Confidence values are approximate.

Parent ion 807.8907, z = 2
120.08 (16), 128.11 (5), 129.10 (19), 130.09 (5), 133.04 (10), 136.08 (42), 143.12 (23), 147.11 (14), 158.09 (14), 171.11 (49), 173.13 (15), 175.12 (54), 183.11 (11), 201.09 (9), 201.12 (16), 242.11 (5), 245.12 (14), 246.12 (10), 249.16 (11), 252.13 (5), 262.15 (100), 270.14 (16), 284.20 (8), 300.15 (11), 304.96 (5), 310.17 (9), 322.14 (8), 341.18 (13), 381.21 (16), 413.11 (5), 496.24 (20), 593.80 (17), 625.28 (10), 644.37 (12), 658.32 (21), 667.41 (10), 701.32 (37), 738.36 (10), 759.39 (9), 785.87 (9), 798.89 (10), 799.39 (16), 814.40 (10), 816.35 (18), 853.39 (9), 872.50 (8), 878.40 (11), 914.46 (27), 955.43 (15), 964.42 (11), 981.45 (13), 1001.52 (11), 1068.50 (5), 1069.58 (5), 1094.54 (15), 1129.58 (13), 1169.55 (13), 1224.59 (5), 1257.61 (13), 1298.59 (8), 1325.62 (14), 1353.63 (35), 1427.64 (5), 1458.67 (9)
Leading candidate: VAEETIRDYFESR, 0.99
Share of listed intensity explained: 55%
Protein's organism: Mus musculus
Neutral mass: 1613.767 Da
Stretches of unproven order: V1-A2, T5-R7, Y9-F10
Labelled peaks: 175.12 [y1] | 262.15 [y2] | 701.32 [y5] | 816.35 [y6] | 593.80 [y9^2] | 658.32 [y10^2] | 171.11 [b2] | 300.15 [b3] | 914.46 [b8] | 1224.59 [b10] | 1353.63 [b11] | 158.09 [y1-NH3] | 245.12 [y2-NH3] | 1068.50 [y8-NH3] | 1169.55 [y9-NH3] | 1298.59 [y10-NH3] | 1427.64 [y11-NH3] | 143.12 [a2] | 798.89 [precursor-H2O^2] | 201.09 [int AE] | 120.08 [imm(F)] | 136.08 [imm(Y)] | 799.39 [precursor-H2O^2 isotope]

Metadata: This one is from Mus musculus. Sample details: material: male germ cells; fraction: fraction 1. Proteins were cut into peptides with trypsin. Instrument and fragmentation method: Q Exactive HF, HCD.